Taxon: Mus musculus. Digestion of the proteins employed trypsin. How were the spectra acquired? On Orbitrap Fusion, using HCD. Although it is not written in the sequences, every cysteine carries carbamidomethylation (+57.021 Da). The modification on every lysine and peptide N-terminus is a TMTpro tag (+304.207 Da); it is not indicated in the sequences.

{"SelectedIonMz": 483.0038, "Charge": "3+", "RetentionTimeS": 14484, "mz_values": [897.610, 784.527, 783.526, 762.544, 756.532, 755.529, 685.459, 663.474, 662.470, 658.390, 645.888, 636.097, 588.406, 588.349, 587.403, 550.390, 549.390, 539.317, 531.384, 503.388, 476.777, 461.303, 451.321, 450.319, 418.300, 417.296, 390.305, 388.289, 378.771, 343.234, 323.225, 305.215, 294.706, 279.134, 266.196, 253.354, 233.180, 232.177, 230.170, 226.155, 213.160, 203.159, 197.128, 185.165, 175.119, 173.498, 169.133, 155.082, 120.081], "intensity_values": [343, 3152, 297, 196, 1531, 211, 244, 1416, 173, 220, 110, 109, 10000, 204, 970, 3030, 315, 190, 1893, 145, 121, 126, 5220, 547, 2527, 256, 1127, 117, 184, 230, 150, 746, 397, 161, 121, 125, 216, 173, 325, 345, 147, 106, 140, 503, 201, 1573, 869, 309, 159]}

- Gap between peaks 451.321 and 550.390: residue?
  The peaks are 99.069 apart, matching valine (V) with residue mass 99.068.

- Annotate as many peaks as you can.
  451.321 y1, 550.390 y2, 663.474 y3, 762.544 y4, 418.300 b1, 531.384 b2, 588.406 b3, 685.459 b4, 784.527 b5, 897.610 b6, 390.305 a1, 503.388 a2, 756.532 a5, 155.082 internal-GP, 169.133 internal-PV-CO, 185.165 internal-VL-CO, 197.128 internal-PV, 213.160 internal-VL, 305.215 cleaved tag

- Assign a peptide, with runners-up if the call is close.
  1. LLGPVLVK: almost certain

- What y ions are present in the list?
  y1, y2, y3 and y4.

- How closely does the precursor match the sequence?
  The mass error is +4.5 ppm, as the calculated m/z is 483.0016.

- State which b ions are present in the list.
  b1, b2, b3, b4, b5 and b6.